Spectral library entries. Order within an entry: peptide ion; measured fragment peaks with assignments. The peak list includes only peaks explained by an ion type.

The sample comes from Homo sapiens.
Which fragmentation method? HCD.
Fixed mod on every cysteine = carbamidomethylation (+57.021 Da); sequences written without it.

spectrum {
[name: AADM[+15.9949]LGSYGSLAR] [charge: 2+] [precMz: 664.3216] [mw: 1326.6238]
1121.569 / 5% y11-CH4SO, 1006.542 / 2% y10-CH4SO, 923.502 / 39% y9, 905.493 / 4% y9-H2O, 810.417 / 100% y8, 792.403 / 7% y8-H2O
753.396 / 23% y7, 666.362 / 18% y6, 649.336 / 2% y6-NH3, 503.298 / 21% y5, 454.232 / 4% b5-CH4SO, 447.194 / 2% int ADM[+15.9949]L
446.275 / 5% y4, 405.147 / 9% b4, 376.155 / 4% int DM[+15.9949]L, 359.242 / 6% y3, 334.109 / 11% int ADM[+15.9949], 308.125 / 2% int GSY
263.072 / 34% int DM[+15.9949], 261.129 / 3% int M[+15.9949]L, 258.149 / 2% int LGS, 258.110 / 46% b3, 246.158 / 4% y2, 240.135 / 2% int LGS-H2O
233.134 / 10% int M[+15.9949]L-CO, 229.131 / 5% y2-NH3, 175.120 / 24% y1, 158.094 / 3% y1-NH3, 143.083 / 12% b2, 136.077 / 6% imm(Y)
115.087 / 20% a2, 112.088 / 2% imm(R-NH3)
}
ID confidence: 0.99

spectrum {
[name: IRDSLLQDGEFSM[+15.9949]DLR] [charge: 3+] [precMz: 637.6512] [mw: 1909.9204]
1127.578 / 29% b10, 1110.561 / 3% b10-NH3, 1099.581 / 5% a10, 1085.467 / 22% y9, 1067.458 / 4% y9-H2O, 1021.467 / 21% y9-CH4SO
998.535 / 14% b9, 970.438 / 18% y8, 941.512 / 20% b8, 913.415 / 10% y7, 906.441 / 16% y8-CH4SO, 895.409 / 3% y7-H2O
849.416 / 6% y7-CH4SO, 826.485 / 30% b7, 798.488 / 4% a7, 784.373 / 66% y6, 720.373 / 41% y6-CH4SO, 698.426 / 94% b6
670.430 / 23% a6, 585.340 / 100% b5, 573.303 / 32% y5-CH4SO, 567.329 / 4% b5-H2O, 557.344 / 14% a5, 550.270 / 18% y4
486.271 / 6% y4-CH4SO, 472.255 / 14% b4, 403.233 / 15% y3, 357.181 / 3% int LQD, 350.104 / 3% int SM[+15.9949]D, 302.101 / 13% int DGE
301.117 / 4% int QDG, 288.205 / 65% y2, 284.090 / 6% int DGE-H2O, 270.195 / 4% b2, 253.168 / 6% b2-NH3, 244.095 / 13% int QD
242.152 / 11% int LQ, 235.109 / 3% int FS, 207.115 / 5% int FS-CO, 187.073 / 15% int GE, 175.120 / 19% y1, 173.057 / 6% int DG
159.077 / 3% int GE-CO, 145.062 / 3% int DG-CO, 120.082 / 81% imm(F), 102.056 / 17% imm(E), 101.072 / 27% imm(Q)
}
ID confidence: 0.99